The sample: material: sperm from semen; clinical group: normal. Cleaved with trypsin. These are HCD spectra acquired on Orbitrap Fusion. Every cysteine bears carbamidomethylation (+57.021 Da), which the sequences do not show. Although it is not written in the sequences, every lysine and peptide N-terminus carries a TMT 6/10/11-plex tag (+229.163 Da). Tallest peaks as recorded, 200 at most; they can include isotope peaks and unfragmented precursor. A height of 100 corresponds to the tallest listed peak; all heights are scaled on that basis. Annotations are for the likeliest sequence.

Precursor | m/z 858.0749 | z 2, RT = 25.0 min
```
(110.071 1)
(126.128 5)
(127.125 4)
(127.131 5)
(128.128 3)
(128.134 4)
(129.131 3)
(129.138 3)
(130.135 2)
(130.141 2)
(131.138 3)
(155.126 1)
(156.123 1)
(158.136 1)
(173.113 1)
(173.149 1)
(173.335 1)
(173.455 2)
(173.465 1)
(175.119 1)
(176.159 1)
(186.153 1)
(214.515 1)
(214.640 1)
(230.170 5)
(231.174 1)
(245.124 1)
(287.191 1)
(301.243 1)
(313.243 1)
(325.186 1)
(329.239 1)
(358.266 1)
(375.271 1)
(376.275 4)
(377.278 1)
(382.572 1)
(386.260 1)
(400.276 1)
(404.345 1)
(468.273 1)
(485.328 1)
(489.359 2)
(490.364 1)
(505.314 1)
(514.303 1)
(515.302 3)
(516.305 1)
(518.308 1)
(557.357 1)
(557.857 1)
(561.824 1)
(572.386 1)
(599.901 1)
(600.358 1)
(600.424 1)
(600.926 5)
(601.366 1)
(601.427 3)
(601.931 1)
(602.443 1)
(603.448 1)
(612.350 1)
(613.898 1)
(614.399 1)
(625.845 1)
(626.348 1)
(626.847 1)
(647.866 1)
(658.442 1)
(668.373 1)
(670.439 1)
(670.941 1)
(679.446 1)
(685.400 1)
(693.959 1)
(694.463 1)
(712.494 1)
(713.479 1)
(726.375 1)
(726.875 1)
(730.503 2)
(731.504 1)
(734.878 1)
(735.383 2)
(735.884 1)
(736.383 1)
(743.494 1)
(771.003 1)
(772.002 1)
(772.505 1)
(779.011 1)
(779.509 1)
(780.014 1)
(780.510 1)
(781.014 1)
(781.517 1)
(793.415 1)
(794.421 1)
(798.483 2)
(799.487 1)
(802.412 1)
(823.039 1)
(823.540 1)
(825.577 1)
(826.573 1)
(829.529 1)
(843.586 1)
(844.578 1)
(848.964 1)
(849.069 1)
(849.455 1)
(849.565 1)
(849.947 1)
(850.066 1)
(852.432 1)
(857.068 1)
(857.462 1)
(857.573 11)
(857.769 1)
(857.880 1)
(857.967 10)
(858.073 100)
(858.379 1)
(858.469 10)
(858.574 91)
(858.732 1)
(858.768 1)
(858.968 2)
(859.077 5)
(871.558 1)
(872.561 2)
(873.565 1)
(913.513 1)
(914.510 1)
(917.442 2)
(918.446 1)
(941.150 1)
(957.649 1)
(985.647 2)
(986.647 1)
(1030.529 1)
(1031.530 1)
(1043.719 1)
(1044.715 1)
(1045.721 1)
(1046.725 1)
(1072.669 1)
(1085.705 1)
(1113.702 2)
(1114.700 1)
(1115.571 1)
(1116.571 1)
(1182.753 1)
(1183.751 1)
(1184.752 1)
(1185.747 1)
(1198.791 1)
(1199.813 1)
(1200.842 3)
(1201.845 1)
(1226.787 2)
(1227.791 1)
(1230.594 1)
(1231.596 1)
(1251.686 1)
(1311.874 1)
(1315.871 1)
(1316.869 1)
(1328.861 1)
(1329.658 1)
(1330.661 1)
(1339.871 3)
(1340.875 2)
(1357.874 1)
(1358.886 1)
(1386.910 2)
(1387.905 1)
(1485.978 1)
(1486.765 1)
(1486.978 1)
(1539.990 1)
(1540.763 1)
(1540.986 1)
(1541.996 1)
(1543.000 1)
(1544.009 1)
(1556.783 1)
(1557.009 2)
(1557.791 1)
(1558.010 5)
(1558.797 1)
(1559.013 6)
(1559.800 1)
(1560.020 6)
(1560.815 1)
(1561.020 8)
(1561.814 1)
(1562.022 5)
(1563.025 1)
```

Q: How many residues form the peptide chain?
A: 9 residues.

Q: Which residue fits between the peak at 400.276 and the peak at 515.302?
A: Observed difference: 115.026. Matching residue: aspartate (D). Residue mass: 115.027.

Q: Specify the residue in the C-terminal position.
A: It is lysine (K).

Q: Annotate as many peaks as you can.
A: reporter ion at 126.128 | reporter ion at 127.125 | reporter ion at 127.131 | reporter ion at 128.128 | reporter ion at 128.134 | reporter ion at 129.131 | reporter ion at 129.138 | reporter ion at 130.135 | reporter ion at 130.141 | reporter ion at 131.138 | tag ion at 230.170 | tag ion isotope at 231.174 | a1+ at 301.243 | b1+ at 329.239 | y1-H2O+ at 358.266 | y1+ at 376.275 | y1+ isotope at 377.278 | b2+ at 400.276 | y2+ at 489.359 | y2+ isotope at 490.364 | b3+ at 515.302 | b3+ isotope at 516.305 | b6++ at 557.357 | b6++ isotope at 557.857 | y6++ at 600.926 | y6++ isotope at 601.427 | y6++ 2nd isotope at 601.931 | y3+ at 602.443 | y3+ isotope at 603.448 | b7++ at 613.898 | b7++ isotope at 614.399 | y7++ at 658.442 | b8++ at 670.439 | b8++ isotope at 670.941 | y8++ at 693.959 | y8++ isotope at 694.463 | y4-H2O+ at 712.494 | y4-NH3+ at 713.479 | y4+ at 730.503 | y4+ isotope at 731.504 | y5+ at 843.586 | parent-H2O++ at 849.069 | parent-H2O++ isotope at 849.565 | parent-H2O++ 2nd isotope at 850.066 | parent++ at 858.073 | parent++ isotope at 858.574 | b4+ at 872.561 | b4+ isotope at 873.565 | a5+ at 957.649 | b5+ at 985.647 | b5+ isotope at 986.647 | a6+ at 1085.705 | b6+ at 1113.702 | b6+ isotope at 1114.700 | a7+ at 1198.791 | y6+ at 1200.842 | y6+ isotope at 1201.845 | b7+ at 1226.787 | b7+ isotope at 1227.791 | a8+ at 1311.874 | y7+ at 1315.871 | y7+ isotope at 1316.869 | b8+ at 1339.871 | b8+ isotope at 1340.875 | y8+ at 1386.910 | y8+ isotope at 1387.905

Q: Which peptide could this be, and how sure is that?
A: VADKIQLIK (confidence 0.99)

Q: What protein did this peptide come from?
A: Phosphoglycerate kinase 2 (PGK2, P07205), residues 217 to 225.